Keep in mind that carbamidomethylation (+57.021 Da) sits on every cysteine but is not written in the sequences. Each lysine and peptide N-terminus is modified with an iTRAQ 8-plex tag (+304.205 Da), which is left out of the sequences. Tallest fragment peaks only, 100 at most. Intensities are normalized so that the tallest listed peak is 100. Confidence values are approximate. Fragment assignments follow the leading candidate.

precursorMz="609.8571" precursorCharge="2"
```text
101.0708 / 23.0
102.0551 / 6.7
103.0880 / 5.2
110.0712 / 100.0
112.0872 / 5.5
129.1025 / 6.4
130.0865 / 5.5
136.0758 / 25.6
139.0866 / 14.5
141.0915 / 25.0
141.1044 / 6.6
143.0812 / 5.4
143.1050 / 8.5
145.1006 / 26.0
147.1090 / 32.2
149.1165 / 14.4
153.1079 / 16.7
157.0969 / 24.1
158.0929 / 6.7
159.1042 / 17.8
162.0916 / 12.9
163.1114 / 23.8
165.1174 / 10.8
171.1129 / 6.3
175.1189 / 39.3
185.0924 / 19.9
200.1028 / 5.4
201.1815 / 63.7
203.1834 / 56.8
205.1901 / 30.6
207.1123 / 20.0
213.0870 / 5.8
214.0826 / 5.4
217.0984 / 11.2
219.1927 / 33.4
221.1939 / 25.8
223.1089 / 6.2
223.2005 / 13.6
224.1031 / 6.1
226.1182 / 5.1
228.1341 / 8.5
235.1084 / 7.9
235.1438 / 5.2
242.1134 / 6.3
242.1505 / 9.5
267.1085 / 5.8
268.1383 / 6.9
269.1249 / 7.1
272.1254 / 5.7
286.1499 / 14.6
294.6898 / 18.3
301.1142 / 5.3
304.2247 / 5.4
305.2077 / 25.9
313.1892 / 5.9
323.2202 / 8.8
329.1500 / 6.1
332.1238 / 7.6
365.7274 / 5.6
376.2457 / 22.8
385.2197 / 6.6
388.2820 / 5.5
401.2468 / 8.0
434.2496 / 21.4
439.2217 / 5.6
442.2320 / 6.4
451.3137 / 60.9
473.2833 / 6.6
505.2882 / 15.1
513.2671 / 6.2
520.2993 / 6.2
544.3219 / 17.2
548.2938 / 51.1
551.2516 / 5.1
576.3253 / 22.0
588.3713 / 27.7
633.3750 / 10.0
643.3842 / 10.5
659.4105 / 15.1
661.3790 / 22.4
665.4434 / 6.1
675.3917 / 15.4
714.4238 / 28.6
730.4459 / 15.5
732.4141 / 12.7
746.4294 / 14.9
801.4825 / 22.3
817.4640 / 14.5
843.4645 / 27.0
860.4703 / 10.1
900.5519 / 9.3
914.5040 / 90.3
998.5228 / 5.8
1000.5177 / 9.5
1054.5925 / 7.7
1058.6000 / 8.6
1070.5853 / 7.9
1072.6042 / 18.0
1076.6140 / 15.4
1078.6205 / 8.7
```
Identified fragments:
175.1189: y1
473.2833: y4
544.3219: y5
643.3842: y6
714.4238: y7
843.4645: y8
376.2457: b1
505.2882: b2
576.3253: b3
675.3917: b4
746.4294: b5
817.4640: b6
158.0929: y1-NH3
286.1499: y2-NH3
385.2197: y3-NH3
101.0708: immonium Q
102.0551: immonium E
112.0872: immonium R-NH3
305.2077: intact tag
Call: AEAVAAVQR
Reliability: confident
PTMs: only the fixed ones; Molecular formula: C45[13C]7H91N16[15N]O16; Calculated monoisotopic mass: 1217.7035 Da; Error: -3.2 ppm; Explained intensity: 20%; Order not shown by the fragments: V7-Q8

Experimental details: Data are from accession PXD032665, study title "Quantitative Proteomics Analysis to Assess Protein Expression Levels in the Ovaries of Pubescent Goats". The sample under study is from Capra hircus. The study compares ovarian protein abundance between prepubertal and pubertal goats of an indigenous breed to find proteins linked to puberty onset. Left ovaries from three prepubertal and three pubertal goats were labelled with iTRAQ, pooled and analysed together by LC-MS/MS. The digest was prepared with trypsin. Data were collected on Q Exactive HF.